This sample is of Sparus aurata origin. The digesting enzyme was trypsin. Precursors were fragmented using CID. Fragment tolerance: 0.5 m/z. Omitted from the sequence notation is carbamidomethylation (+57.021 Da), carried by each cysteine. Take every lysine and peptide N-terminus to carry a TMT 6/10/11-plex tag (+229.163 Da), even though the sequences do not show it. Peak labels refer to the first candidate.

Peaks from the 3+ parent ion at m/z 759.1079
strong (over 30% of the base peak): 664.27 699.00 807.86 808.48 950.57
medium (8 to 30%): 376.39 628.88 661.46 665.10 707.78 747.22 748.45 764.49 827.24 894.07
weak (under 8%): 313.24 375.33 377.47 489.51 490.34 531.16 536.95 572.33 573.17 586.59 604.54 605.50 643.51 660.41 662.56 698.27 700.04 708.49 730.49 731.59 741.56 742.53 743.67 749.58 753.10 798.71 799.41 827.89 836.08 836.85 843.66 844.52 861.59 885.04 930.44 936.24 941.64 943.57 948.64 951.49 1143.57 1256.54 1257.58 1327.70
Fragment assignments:
- 376.39: y1
- 489.51: y2
- 604.54: y3
- 661.46: y4
- 748.45: y5
- 861.59: y6
- 948.64: y7
- 743.67: b5
- 943.57: b7
- 1143.57: b9
- 572.33: b9^2
- 628.88: b10^2
- 1327.70: b11
- 664.27: b11^2
- 707.78: b12^2
- 764.49: b13^2
- 807.86: b14^2
- 894.07: b16^2
- 950.57: b17^2
- 643.51: y4-H2O
- 730.49: y5-H2O
- 843.66: y6-H2O
- 699.00: b12-H2O^2
- 885.04: b16-H2O^2
- 941.64: b17-H2O^2
- 377.47: y1+i
- 490.34: y2+i
- 605.50: y3+i
- 662.56: y4+i
- 731.59: y5-H2O+i
- 749.58: y5+i
Putative peptide: AVETLSIEALASLSGDLK - 99%
Calculated monoisotopic mass: 2274.3088 Da | Intensity explained: 76% | Bond coverage: 11 of 17 | Taxon: Sparus aurata | Observed mass: 2274.302 Da